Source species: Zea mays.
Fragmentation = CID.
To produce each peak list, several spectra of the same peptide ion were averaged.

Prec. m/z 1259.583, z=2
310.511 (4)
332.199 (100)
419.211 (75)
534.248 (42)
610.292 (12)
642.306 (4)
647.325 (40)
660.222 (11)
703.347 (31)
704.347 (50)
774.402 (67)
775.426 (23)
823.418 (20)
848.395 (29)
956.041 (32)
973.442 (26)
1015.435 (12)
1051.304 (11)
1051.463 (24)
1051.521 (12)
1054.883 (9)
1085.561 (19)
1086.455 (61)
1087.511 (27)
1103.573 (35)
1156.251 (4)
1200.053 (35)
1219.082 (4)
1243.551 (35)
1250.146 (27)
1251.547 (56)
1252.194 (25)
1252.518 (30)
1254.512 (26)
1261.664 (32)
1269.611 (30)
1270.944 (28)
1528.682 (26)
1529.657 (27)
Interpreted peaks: 419.211 is y(4), 534.248 is y(5), 647.325 is y(6), 704.347 is y(7), 848.395 is y(9), 1252.518 is y(13), 1528.682 is y(15), 332.199 is b(3), 774.402 is b(8), 1103.573 is b(11), 973.442 is b(10)-17, 1085.561 is b(11)-18
Suggested sequence: AFLSAGNLSELYDSSDGSGLDANSK
Probability: 90%
Modifications: none
Chemical formula: C106H164N28O43
Matched intensity: 47%